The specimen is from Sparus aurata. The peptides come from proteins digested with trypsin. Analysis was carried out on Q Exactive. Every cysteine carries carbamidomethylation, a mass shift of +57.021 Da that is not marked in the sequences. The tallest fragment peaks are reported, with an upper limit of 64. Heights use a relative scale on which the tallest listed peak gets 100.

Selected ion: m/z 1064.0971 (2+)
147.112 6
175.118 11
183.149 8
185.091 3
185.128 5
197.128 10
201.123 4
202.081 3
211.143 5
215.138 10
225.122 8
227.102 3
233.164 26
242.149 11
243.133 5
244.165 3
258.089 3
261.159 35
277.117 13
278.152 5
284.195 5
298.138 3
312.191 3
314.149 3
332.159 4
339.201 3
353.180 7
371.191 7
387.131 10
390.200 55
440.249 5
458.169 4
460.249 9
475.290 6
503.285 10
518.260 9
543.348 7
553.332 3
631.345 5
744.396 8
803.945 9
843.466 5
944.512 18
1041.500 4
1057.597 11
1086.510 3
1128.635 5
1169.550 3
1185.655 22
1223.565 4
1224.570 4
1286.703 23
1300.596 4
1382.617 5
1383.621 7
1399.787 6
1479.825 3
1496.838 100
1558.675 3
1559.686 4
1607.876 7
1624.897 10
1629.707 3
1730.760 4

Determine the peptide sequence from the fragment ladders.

Neutral mass 2126.180 Da (precursor m/z 1064.0971, 2+).

We read the y series from the C-terminus, starting from water plus a proton (19.018):
y1 175.118: +156.100 = R
y 460.249: +285.131 = a gap (could be E + R, or V + W, in either order)
y 744.396: +284.147 = a gap (could be F + H, or Q + R, in either order)
y 843.466: +99.070 = V
y 944.512: +101.046 = T
y 1057.597: +113.085 = L/I
y 1128.635: +71.038 = A
y 1185.655: +57.020 = G
y 1286.703: +101.048 = T
y 1399.787: +113.084 = L/I
y 1496.838: +97.051 = P
y 1624.897: +128.059 = Q
From the final y ion to the full peptide (MH+): 502.29 = a gap, not read here

We read the b series from the N-terminus, starting from a proton (1.007):
b2 261.159: +260.152 = a gap (could be F + L/I, in either order)
b3 390.200: +129.041 = E
b4 503.285: +113.085 = L/I
b5 631.345: +128.060 = Q

Putting the steps together: [260.152 Da]ELQPLTGALTV[284.147 Da][285.131 Da]R. This is not a full sequence. Any L could be I.

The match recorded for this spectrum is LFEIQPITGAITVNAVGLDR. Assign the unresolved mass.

LF weighs 260.152, for the gap of 260.152.
NAV weighs 284.148, for the gap of 284.147.
GLD weighs 285.132, for the gap of 285.131.
The whole peptide comes to 2126.174 Da, against 2126.180 measured.

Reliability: very strong
Fragment assignments: y1 at 175.12, y4 at 460.25, y7 at 744.40, y8 at 843.47, y9 at 944.51, y10 at 1057.60, y11 at 1128.64, y12 at 1185.66, y13 at 1286.70, y14 at 1399.79, y15 at 1496.84, y16 at 1624.90, b2 at 261.16, b3 at 390.20, b4 at 503.29, b5 at 631.35, y16-NH3 at 1607.88, y16-H2O^2+ at 803.95, b14-H2O at 1479.83, a2 at 233.16, a4 at 475.29, internal PI-CO at 183.15, internal AI at 185.13, internal IT-H2O at 197.13, internal TV at 201.12, internal PI at 211.14, internal IT at 215.14, internal EI-H2O at 225.12, internal IQ at 242.15, internal EI at 243.13, internal FE at 277.12, internal PIT at 312.19, internal IQP at 339.20, internal EIQ-H2O at 353.18, internal EIQ at 371.19, internal QPIT at 440.25, internal FEIQ at 518.26, internal PITGAI at 553.33